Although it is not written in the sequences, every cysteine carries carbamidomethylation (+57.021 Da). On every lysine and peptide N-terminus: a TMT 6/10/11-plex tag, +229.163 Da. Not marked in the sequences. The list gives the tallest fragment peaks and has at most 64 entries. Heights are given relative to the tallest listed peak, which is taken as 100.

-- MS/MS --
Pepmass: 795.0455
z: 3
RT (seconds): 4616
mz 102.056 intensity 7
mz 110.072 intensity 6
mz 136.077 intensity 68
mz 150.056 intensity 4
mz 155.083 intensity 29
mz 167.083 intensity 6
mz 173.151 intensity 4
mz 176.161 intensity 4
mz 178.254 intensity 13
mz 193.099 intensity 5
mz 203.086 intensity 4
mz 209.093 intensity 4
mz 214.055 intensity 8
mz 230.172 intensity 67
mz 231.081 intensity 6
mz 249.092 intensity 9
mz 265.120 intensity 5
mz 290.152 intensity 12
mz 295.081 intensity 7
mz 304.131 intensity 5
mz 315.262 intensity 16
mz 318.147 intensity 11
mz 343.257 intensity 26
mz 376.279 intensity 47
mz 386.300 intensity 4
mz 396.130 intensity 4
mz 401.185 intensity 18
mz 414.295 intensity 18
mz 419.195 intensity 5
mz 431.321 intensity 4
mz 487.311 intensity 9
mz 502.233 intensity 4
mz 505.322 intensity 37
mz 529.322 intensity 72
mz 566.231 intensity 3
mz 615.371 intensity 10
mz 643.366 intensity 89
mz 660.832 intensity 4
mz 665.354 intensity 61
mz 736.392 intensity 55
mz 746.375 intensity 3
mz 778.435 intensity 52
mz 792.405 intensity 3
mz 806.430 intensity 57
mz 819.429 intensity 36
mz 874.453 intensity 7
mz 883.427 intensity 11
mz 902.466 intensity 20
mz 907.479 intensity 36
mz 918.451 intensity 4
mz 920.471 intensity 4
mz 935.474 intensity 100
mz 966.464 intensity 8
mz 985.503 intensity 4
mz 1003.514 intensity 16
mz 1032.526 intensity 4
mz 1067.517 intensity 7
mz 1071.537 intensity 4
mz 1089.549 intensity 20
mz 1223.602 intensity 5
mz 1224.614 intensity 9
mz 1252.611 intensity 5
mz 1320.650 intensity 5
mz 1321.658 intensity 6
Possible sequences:
- LADNYEPGYTM[Oxidation]M[Oxidation]ACEK, probability 99%
Modified residues: oxidation on M11 and oxidation on M12
Share of listed intensity explained: 85%
Backbone bonds with an ion: 14 of 15
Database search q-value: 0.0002
From protein: Uncharacterized protein (Dhaf_0997, B8FYH0)
Residues: 59-74
Organism: Desulfitobacterium hafniense
Observed mass: 2382.115 Da
Order not fixed by the main ion series: T10-M11
Fragment ions:
  102.056 E immonium
  136.077 Y immonium
  155.083 int(PG)
  230.172 cleaved tag
  231.081 int(TM[Oxidation]-H2O)
  249.092 int(TM[Oxidation])
  265.120 int(YT)
  295.081 int(M[Oxidation]M[Oxidation])
  315.262 a1
  318.147 int(PGY)
  343.257 b1
  376.279 y1
  386.300 a2
  396.130 int(TM[Oxidation]M[Oxidation])
  414.295 b2
  419.195 int(PGYT)
  487.311 y2-H2O
  505.322 y2
  529.322 b3
  566.231 int(PGYTM[Oxidation])
  615.371 a4
  643.366 b4
  665.354 y3
  736.392 y4
  778.435 a5
  806.430 b5
  819.429 y5-CH4SO
  883.427 y5
  907.479 a6
  918.451 b6-NH3
  935.474 b6
  966.464 y6-CH4SO
  1032.526 b7
  1067.517 y7-CH4SO
  1071.537 b8-H2O
  1089.549 b8
  1224.614 a9
  1252.611 b9

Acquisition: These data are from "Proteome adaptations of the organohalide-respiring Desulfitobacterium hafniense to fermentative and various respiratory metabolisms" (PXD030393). Material from Desulfitobacterium hafniense DCB-2 was analysed. The sample: strain: DCB-2; material: cells; extract: OFF-Gel peptide fraction; fraction: 01. Proteins were subjected to digestion with trypsin. The instrument in this experiment was Orbitrap Fusion Lumos; ions were fragmented by HCD.